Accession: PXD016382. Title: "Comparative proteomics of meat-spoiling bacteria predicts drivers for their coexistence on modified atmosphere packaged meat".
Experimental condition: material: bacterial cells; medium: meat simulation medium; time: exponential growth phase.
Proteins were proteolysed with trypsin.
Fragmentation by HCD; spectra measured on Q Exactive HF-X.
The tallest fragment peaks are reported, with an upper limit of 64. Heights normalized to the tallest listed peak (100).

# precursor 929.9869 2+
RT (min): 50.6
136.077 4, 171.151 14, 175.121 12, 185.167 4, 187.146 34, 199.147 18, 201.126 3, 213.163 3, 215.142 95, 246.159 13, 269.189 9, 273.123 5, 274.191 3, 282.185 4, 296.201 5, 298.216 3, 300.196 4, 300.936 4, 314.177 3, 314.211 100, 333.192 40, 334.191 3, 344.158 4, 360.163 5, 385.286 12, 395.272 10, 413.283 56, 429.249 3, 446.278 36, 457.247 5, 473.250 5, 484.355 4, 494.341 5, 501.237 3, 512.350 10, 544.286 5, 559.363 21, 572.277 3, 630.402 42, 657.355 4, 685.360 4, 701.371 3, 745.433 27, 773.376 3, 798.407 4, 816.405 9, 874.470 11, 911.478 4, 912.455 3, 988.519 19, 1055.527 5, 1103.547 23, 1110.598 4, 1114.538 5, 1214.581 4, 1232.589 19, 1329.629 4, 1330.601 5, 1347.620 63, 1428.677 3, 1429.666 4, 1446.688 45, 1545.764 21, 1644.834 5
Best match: TLVVVDEDNEN[Deamidated]AILSAR (prob. 99%)
Calculated mass: 1857.9320 Da
Bond coverage: 15 of 16
Measured neutral mass: 1857.959 Da
Assigned peaks: {"y1+": 175.121, "y2+": 246.159, "y3+": 333.192, "y4+": 446.278, "y5+": 559.363, "y6+": 630.402, "y7+": 745.433, "y8+": 874.470, "y9+": 988.519, "y10+": 1103.547, "y11+": 1232.589, "y12+": 1347.620, "y13+": 1446.688, "y14+": 1545.764, "y14++": 773.376, "y15+": 1644.834, "b2+": 215.142, "b3+": 314.211, "b4+": 413.283, "b5+": 512.350, "b10+": 1114.538, "y4-NH3+": 429.249, "y11-H2O+": 1214.581, "y12-NH3+": 1330.601, "y13-H2O+": 1428.677, "y13-NH3+": 1429.666, "b3-H2O+": 296.201, "b4-H2O+": 395.272, "b5-H2O+": 494.341, "a2+": 187.146, "a4+": 385.286, "a5+": 484.355, "internal-VV-CO": 171.151, "internal-LV-CO": 185.167, "internal-VV": 199.147, "internal-LS": 201.126, "internal-LV": 213.163, "internal-VVV": 298.216, "internal-VVD": 314.177}